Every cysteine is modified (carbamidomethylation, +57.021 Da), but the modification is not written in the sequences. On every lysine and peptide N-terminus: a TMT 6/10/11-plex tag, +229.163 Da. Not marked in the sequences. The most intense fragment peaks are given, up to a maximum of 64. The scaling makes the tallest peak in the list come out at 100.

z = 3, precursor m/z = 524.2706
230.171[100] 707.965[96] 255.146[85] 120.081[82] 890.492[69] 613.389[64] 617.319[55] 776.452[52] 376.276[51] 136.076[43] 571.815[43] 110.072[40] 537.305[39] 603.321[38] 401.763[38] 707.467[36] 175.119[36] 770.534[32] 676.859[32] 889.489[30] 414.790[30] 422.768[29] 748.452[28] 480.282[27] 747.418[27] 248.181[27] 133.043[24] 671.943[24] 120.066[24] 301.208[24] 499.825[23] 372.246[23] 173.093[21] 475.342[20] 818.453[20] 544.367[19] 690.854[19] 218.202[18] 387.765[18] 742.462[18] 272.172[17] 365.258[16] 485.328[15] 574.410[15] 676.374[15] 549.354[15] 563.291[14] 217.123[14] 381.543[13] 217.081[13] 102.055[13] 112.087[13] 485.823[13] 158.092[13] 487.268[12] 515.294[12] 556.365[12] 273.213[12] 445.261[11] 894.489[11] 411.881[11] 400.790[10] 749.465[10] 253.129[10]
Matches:
- AADKDNCFAT - 99%
Elemental formula: C61[13C]8H109N15[15N]2O22S
Monoisotopic mass: 1569.7863 Da
Mass error: +2.3 ppm
Cleavages seen: 9 of 9
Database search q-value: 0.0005
Protein's organism: Rattus norvegicus
Measured neutral mass: 1569.790 Da
Termini: one end was not made by the enzyme
Residues the ladder does not order: none
What each peak is: 230.171 (intact tag), 120.081 (F immonium), 617.319 (b7^2), 537.305 (b6^2), 422.768 (b4^2), 480.282 (b5^2), 133.043 (C(cam) immonium), 120.066 (y1), 301.208 (b1), 372.246 (b2), 173.093 (y2-18), 690.854 (b8^2), 102.055 (y1-18), 487.268 (b3), 273.213 (a1)

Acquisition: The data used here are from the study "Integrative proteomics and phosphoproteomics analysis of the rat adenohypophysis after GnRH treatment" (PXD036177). The sample is from Rattus norvegicus. The sample: material: adenohypophysis; multiplexed conditions: negative control and GnRH (gonadorelin) treated. The proteins were cleaved with trypsin. Acquisition details: instrument Q Exactive HF, fragmentation HCD.